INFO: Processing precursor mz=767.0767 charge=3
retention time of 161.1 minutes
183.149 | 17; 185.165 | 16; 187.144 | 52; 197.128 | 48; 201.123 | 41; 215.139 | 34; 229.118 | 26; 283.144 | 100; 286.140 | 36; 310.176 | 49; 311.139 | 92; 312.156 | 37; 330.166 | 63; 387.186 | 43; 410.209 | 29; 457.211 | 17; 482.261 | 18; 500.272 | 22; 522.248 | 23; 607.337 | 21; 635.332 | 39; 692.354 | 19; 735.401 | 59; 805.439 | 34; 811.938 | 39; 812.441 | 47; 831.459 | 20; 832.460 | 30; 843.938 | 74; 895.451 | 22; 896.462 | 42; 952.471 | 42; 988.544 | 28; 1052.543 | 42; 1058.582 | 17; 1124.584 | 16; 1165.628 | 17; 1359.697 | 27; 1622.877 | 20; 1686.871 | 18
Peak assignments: 310.176: y2 | 735.401: y6 | 1052.543: y9 | 1165.628: y10 | 1359.697: y12 | 1686.871: y15 | 843.938: y15++ | 215.139: b2 | 330.166: b3 | 500.272: b5 | 988.544: y9-CH4SO | 1622.877: y15-CH4SO | 811.938: y15-CH4SO++ | 197.128: b2-H2O | 312.156: b3-H2O | 482.261: b5-H2O | 187.144: a2 | 286.140: internal-DIG | 387.186: internal-TDIG | 522.248: internal-PVMGH | 635.332: internal-PVMGHL | 812.441: y15-CH4SO++ isotope
Candidate sequences:
1) ITDIGIPVMGHLGLM[Oxidation]PQSIYK, 0.90
PTMs: oxidation on M15
Monoisotopic mass: 2298.2116 Da
Bonds covered: 9 of 20
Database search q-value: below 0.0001
Source protein: 3-methyl-2-oxobutanoate hydroxymethyltransferase (panB, Q8KCS2)
Protein positions: 140-160
Protein's organism: Chlorobaculum tepidum
Precursor neutral mass: 2298.208 Da

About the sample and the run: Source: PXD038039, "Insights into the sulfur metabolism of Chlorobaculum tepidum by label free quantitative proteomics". The sample derives from Chlorobaculum tepidum TLS. Sample details: material: whole cell lysate; time: 40 hours post incubation. The proteins were cleaved with trypsin. Fragmentation was done with HCD.